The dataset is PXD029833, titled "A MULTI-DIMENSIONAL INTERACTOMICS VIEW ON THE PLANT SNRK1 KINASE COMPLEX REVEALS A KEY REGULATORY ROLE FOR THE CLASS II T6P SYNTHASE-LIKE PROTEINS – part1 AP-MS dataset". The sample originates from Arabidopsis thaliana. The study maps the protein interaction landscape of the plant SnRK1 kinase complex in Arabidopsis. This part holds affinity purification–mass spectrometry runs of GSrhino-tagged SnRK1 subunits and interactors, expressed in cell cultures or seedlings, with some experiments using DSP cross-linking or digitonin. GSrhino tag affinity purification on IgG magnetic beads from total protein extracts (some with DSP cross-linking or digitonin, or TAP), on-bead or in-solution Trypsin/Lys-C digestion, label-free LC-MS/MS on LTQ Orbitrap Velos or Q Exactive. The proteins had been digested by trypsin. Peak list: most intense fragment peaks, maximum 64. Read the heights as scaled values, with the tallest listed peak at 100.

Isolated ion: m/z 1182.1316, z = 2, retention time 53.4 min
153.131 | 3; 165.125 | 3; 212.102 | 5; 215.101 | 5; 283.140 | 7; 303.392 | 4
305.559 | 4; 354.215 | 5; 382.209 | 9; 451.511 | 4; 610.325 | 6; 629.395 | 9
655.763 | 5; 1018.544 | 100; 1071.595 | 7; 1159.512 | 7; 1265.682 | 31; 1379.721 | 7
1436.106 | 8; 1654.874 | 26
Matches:
1) DVIPNAVFEIGHDVIDVLELR | high, 90%
Modified residues: none; Elemental formula: C107H171N27O33; Precursor mass error: -2.0 ppm; Bonds covered: 7 of 20; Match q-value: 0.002; Neutral mass: 2362.249 Da
Peak identities: 629.395 y5, 1071.595 y9, 1265.682 y11 +GH, 1654.874 y14 +FEI, 1018.544 y18^2, 215.101 b2 +DV, 610.325 b6, 212.102 internal PN, 283.140 internal PNA, 382.209 internal PNAV